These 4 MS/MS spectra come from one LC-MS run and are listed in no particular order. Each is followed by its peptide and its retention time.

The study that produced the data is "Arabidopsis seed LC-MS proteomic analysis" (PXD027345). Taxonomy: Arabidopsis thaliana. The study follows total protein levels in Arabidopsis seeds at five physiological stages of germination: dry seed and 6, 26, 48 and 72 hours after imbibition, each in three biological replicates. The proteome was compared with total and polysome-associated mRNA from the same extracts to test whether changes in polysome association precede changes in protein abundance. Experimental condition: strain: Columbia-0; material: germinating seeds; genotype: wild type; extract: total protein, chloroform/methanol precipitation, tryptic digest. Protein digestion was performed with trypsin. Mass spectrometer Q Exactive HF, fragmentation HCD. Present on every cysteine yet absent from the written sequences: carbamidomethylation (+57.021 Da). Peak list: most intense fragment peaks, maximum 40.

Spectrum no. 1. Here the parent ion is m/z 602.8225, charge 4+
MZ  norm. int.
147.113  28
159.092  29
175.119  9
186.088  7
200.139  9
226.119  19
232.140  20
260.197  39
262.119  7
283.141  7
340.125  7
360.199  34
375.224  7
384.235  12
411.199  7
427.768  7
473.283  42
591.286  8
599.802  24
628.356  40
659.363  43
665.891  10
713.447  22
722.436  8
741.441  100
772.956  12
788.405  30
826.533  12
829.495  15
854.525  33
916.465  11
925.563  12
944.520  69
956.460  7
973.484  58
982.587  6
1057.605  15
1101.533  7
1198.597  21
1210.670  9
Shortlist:
  NLRPFLIAGNNPQGQEWLQGR	99%
Peak labels: immonium W = 159.092 | y1 = 175.119 | int. QG = 186.088 | a2 = 200.139 | int. PQ = 226.119 | y2 = 232.140 | int. PQG = 283.141 | y3 = 360.199 | b3 = 384.235 | int. PQGQ = 411.199 | b7++ = 427.768 | y4 = 473.283 | y10-NH3++ = 591.286 | y10++ = 599.802 | b5 = 628.356 | y5 = 659.363 | a6 = 713.447 | b6 = 741.441 | y6 = 788.405 | a7 = 826.533 | b7 = 854.525 | y7 = 916.465 | b8 = 925.563 | y8-NH3 = 956.460 | y8 = 973.484 | b9 = 982.587 | y10 = 1198.597 | b11 = 1210.670
RT: 39.9 min

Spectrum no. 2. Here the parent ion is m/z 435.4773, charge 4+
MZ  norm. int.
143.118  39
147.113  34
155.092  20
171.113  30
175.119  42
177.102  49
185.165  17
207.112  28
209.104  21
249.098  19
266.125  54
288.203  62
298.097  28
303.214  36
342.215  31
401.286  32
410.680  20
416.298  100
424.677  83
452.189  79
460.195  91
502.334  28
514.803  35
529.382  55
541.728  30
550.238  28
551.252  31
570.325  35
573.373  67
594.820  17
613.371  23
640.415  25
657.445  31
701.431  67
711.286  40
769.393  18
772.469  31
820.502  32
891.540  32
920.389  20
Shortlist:
  HQADVCHAYQILRK	99%
Peak labels: y1 = 147.113 | int. HA = 209.104 | b2-NH3 = 249.098 | b2 = 266.125 | int. CH = 298.097 | y2 = 303.214 | y3 = 416.298 | b7++ = 424.677 | b4 = 452.189 | b8++ = 460.195 | y8++ = 514.803 | y4 = 529.382 | b9++ = 541.728 | b5 = 551.252 | y9++ = 594.820 | y5-NH3 = 640.415 | y5 = 657.445 | b6 = 711.286 | y6 = 820.502 | y7 = 891.540
RT: 16.9 min

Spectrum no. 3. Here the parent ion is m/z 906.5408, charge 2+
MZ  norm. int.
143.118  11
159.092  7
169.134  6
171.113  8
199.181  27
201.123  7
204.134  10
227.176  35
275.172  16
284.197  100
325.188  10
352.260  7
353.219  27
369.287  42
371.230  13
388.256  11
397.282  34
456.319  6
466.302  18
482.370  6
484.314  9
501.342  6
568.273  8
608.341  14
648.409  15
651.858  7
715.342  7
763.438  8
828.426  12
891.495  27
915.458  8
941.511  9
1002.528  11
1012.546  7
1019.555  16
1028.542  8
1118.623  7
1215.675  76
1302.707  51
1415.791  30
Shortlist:
  ILGILSPVQGADFLLAGK	99%
Peak labels: int. LG-CO = 143.118 | int. LG = 171.113 | a2 = 199.181 | int. LS = 201.123 | y2 = 204.134 | b2 = 227.176 | y3 = 275.172 | b3 = 284.197 | int. PVQ = 325.188 | a4 = 369.287 | y4-NH3 = 371.230 | y4 = 388.256 | b4 = 397.282 | y5-NH3 = 484.314 | y5 = 501.342 | int. PVQGAD = 568.273 | y12++ = 608.341 | y6 = 648.409 | y13++ = 651.858 | y7 = 763.438 | y9 = 891.495 | y10-NH3 = 1002.528 | y10 = 1019.555 | y11 = 1118.623 | y12 = 1215.675 | y13 = 1302.707 | y14 = 1415.791
RT: 61.1 min

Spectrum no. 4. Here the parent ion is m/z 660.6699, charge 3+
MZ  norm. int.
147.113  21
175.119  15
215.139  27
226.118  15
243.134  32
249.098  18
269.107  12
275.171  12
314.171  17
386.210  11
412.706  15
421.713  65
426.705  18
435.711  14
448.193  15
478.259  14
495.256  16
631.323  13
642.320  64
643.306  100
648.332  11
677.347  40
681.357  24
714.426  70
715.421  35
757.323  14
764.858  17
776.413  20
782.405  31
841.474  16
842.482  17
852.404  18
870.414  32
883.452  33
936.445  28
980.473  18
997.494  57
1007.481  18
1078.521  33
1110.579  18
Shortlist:
  HMKEGSSIINTTSVNAYK	99%
Peak labels: y1 = 147.113 | b2 = 269.107 | b8-H2O++ = 426.705 | b8++ = 435.711 | y4 = 495.256 | y6 = 681.357 | b7 = 757.323 | y7 = 782.405 | b8-H2O = 852.404 | b8 = 870.414 | y8 = 883.452 | y9-NH3 = 980.473 | y9 = 997.494 | y10 = 1110.579
RT: 18.8 min